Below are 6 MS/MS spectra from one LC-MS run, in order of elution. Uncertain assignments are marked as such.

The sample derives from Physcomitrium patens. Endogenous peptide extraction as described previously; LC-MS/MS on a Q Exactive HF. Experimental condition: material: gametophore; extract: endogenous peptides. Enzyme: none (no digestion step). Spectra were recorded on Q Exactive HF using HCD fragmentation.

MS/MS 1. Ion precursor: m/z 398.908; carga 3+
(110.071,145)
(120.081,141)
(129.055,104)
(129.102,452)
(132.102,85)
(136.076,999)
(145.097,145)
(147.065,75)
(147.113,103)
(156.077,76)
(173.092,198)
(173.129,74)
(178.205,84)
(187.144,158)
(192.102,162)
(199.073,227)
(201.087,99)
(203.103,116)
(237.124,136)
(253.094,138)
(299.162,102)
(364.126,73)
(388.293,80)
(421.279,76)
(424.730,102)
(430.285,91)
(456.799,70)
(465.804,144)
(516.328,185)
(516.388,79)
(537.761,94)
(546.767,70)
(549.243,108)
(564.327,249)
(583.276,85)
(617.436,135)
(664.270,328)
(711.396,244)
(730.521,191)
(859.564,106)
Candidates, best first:
1. YTAEITKKLK [99%]
PTMs: none | Monoisotopic mass: 1193.7020 Da | Explained intensity: 45% | Source protein: NAD(P)H dehydrogenase (quinone) (LOC112287607, A9RW94) | Residues the ladder does not order: K8-L9
Identified fragments: 147.113 y1; 388.293 y3; 516.388 y4; 617.436 y5; 730.521 y6; 859.564 y7; 430.285 y7²⁺; 465.804 y8²⁺; 516.328 y9²⁺; 129.102 y1-H2O; 421.279 y7-H2O²⁺; 456.799 y8-H2O²⁺; 237.124 a2; 136.076 imm. Y

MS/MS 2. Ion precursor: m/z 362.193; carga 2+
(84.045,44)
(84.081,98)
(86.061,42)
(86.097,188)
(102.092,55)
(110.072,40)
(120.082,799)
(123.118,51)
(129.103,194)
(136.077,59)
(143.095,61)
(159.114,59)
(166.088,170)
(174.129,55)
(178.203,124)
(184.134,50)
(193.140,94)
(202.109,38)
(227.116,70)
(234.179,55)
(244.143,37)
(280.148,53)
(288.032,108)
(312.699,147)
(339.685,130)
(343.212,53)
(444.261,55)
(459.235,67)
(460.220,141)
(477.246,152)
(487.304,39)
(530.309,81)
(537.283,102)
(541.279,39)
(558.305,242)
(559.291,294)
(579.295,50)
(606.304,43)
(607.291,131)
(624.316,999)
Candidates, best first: unknown

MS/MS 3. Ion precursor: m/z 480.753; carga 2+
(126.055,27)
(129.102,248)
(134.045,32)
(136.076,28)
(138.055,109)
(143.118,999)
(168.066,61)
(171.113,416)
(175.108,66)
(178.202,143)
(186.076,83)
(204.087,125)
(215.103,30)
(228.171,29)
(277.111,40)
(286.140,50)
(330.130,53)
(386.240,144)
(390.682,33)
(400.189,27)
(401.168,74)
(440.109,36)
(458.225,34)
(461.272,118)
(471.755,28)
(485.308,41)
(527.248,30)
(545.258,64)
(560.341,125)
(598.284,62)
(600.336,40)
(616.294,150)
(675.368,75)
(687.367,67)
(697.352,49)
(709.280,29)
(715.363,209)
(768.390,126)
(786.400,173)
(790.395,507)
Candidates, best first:
1. AVDDVKSAVG [98%]
PTMs: none | Monoisotopic mass: 959.4924 Da | Explained intensity: 70% | Source protein: Uncharacterized protein (LOC112291085, A9RXR2) | Residues the ladder does not order: A1-V2, K6-S7, V9-G10
Identified fragments: 175.108 y2; 461.272 y5; 560.341 y6; 675.368 y7; 790.395 y8; 171.113 b2; 286.140 b3; 401.168 b4; 715.363 b7; 786.400 b8; 697.352 b7-H2O; 768.390 b8-H2O; 143.118 a2; 687.367 a7; 215.103 int. VD; 228.171 int. VK; 330.130 int. VDD; 386.240 int. VKSA; 458.225 int. DDVK

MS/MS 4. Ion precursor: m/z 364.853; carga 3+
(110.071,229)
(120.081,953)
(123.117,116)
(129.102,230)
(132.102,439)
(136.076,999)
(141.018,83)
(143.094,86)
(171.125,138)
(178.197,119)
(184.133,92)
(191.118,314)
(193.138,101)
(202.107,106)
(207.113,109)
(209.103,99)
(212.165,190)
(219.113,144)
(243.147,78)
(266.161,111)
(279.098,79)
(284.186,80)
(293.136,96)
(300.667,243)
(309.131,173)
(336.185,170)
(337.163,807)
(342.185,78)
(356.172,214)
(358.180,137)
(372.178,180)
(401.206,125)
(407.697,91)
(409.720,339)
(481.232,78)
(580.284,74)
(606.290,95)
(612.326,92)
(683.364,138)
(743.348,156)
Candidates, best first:
1. FAHKQAYDL [85%]
PTMs: none | Monoisotopic mass: 1091.5400 Da | Explained intensity: 48% | Residues the ladder does not order: F1-A2, K4-Q5, Y7-D8
Identified fragments: 132.102 y1; 481.232 y4; 219.113 b2; 356.172 b3; 612.326 b5; 683.364 b6; 342.185 b6²⁺; 191.118 a2; 209.103 int. AH; 266.161 int. HK; 279.098 int. YD; 110.071 imm. H; 120.081 imm. F; 136.076 imm. Y

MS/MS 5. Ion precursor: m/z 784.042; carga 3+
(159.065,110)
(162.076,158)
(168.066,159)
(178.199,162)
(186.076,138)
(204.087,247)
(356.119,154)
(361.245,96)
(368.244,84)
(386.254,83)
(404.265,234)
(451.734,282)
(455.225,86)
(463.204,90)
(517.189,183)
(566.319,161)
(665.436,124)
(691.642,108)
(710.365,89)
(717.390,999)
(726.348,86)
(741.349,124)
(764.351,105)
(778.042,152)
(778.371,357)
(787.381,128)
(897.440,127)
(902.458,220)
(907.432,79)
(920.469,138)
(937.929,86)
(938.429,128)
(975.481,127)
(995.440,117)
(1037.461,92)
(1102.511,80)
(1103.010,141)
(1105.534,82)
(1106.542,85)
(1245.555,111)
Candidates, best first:
1. GPRDGAVMENFRKDGEDDTIK [60%]
Identified fragments: 361.245 y3; 787.381 b14²⁺; 937.929 b17²⁺; 995.440 b18²⁺; 1102.511 b20²⁺; 1037.461 b19-NH3²⁺; 778.042 p-H2O³⁺; 778.371 p-NH3³⁺; 938.429 b17²⁺ M+1; 1103.010 b20²⁺ M+1

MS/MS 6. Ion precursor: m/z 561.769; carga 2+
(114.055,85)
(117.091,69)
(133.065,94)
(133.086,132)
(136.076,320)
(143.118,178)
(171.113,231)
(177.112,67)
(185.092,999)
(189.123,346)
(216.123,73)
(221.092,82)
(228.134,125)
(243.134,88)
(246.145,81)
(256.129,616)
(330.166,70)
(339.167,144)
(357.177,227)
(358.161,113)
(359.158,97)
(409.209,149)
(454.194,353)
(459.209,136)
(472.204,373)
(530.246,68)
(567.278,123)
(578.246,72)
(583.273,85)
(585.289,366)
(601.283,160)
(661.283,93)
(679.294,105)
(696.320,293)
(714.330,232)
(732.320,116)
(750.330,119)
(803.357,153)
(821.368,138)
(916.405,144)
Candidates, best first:
1. (ac)-AAATDLEYGLG [99%]
PTMs: acetylation on the N-terminus | Monoisotopic mass: 1121.5241 Da | Explained intensity: 77% | Source protein: Uncharacterized protein (PHYPA_027219, A0A2K1I9U6) | Residues the ladder does not order: L10-G11
Identified fragments: 189.123 y2; 246.145 y3; 409.209 y4; 114.055 b1; 185.092 b2; 256.129 b3; 357.177 b4; 472.204 b5; 585.289 b6; 714.330 b7; 171.113 y2-H2O; 339.167 b4-H2O; 454.194 b5-H2O; 567.278 b6-H2O; 696.320 b7-H2O; 916.405 b9-H2O; 228.134 a3; 221.092 int. YG; 243.134 int. LE; 330.166 int. TDL; 358.161 int. DLE; 359.158 int. AATD; 459.209 int. TDLE; 136.076 imm. Y